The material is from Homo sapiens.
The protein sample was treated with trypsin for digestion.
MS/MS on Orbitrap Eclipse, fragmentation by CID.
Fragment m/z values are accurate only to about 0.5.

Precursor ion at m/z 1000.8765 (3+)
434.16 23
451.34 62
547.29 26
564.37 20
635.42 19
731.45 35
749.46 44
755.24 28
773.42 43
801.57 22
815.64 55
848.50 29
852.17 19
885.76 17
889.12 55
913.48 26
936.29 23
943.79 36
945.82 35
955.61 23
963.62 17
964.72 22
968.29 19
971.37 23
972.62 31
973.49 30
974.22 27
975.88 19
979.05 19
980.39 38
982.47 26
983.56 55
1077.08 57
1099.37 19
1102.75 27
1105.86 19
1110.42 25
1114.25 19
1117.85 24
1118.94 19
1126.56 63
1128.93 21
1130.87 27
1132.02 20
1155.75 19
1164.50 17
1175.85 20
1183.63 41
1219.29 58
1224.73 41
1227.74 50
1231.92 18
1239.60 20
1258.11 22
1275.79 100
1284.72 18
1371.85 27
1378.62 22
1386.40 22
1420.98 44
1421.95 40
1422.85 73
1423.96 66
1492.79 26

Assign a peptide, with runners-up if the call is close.
(+304.21)-ELPEPLFTFNHFNDFVNAIK(+304.21) (secure)

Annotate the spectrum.
b1 434.16, y1 451.34, b2 547.29, y2 564.37, y3 635.42, y4-H2O 731.45, y4 749.46, y10^2 755.24, b4 773.42, b11^2 815.64, y5 848.50, y12^2 885.76, b12^2 889.12, y13^2 936.29, b13^2 945.82, a6 955.61, b6 983.56, b15^2 1077.08, b16^2 1126.56, b17^2 1183.63, b18^2 1219.29, y8 1224.73, y18^2 1227.74, b19^2 1275.79, y9 1371.85, b9 1378.62, b10 1492.79